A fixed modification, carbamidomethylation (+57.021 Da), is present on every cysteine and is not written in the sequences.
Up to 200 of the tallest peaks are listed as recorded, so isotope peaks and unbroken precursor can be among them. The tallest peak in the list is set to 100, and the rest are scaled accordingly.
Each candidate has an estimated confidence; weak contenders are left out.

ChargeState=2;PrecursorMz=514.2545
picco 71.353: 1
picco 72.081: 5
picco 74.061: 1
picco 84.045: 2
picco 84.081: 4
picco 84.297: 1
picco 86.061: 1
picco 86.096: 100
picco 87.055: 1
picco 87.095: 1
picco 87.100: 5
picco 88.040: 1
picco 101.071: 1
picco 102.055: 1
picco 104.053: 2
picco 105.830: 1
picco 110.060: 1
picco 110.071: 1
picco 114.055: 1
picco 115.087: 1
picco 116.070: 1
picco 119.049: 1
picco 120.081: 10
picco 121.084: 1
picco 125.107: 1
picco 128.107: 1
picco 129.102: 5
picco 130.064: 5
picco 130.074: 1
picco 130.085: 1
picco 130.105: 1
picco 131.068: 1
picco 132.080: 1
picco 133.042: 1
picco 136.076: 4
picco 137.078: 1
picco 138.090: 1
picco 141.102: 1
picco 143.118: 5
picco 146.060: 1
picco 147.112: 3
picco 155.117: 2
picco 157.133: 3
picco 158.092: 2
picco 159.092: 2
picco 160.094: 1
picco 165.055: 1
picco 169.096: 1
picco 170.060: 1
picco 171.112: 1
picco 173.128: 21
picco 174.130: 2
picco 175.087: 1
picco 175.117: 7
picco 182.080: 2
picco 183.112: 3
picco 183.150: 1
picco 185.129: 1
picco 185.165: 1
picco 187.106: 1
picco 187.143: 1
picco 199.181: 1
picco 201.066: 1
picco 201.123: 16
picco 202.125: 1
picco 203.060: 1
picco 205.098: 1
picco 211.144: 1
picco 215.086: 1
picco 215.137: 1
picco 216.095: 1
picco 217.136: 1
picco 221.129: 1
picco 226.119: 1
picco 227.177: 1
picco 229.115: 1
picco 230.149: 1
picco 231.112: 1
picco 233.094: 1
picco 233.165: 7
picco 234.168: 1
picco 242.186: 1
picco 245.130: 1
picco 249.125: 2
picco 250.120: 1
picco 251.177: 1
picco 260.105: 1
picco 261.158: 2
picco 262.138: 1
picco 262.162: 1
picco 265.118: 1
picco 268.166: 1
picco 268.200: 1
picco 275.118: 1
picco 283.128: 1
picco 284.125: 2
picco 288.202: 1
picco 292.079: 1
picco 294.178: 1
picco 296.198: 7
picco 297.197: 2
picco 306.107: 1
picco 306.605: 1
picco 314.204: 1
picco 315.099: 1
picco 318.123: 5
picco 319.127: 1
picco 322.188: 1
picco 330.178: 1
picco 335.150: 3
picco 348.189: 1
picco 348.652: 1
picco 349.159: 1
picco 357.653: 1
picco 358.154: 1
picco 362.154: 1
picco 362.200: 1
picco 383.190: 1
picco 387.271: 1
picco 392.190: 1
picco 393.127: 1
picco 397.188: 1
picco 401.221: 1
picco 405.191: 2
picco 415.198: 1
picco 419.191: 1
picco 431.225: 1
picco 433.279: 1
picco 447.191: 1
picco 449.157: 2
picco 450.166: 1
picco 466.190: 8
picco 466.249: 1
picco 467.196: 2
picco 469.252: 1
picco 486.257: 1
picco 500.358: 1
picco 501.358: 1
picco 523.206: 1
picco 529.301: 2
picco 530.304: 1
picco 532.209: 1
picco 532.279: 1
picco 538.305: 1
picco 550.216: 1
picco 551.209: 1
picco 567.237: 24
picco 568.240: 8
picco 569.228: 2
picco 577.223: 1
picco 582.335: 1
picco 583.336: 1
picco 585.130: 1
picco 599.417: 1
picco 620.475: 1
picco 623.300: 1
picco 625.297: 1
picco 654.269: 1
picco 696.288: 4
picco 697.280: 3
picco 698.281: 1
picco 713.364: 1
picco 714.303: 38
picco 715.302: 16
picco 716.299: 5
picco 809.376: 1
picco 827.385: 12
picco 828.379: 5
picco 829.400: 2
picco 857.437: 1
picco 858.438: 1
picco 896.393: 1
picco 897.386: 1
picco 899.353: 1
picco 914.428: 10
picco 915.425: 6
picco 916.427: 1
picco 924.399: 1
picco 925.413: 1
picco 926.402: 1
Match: LSIFTMCR (confident, 99%)
Chemical formula: C44H74N12O12S2
Error: -4.5 ppm
From protein: Cell membrane protein YLR413W (YLR413W, Q06689)
Measured neutral mass: 1026.494 Da
Peak identities: 175.117 y1, 335.150 y2, 466.190 y3, 567.237 y4, 284.125 y4++, 714.303 y5, 357.653 y5++, 827.385 y6, 914.428 y7, 201.123 b2, 314.204 b3, 158.092 y1-NH3, 318.123 y2-NH3, 449.157 y3-NH3, 550.216 y4-NH3, 275.118 y4-H2O++, 696.288 y5-H2O, 697.280 y5-NH3, 348.652 y5-H2O++, 809.376 y6-H2O, 405.191 y6-H2O++, 183.112 b2-H2O, 296.198 b3-H2O, 173.128 a2, 205.098 internal TM-CO, 215.086 internal TM-H2O, 221.129 internal FT-CO, 231.112 internal FT-H2O, 233.094 internal TM, 233.165 internal IF-CO, 249.125 internal FT, 261.158 internal IF, 292.079 internal MC, 348.189 internal SIF, 393.127 internal TMC, 74.061 Imm-T, 86.096 Imm-L/I, 104.053 Imm-M, 120.081 Imm-F, 133.042 Imm-C(cam), 87.100 Imm-L/I 13C, 121.084 Imm-F 13C, 174.130 a2 13C, 202.125 b2 13C, 234.168 internal IF-CO 13C, 262.162 internal IF 13C, 319.127 y2-NH3 13C, 358.154 y5++ 13C, 467.196 y3 13C, 568.240 y4 13C, 698.281 y5-NH3 13C, 715.302 y5 13C, 716.299 y5 13C2, 915.425 y7 13C, 916.427 y7 13C2

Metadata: Sample from Saccharomyces cerevisiae. Recorded for this sample: strain: S288c (ATCC 204508); material: tryptic digest of whole cells with spiked-in protein digests; spike-in mixture: sample 1. Protease: trypsin. Instrument: Q Exactive, HCD.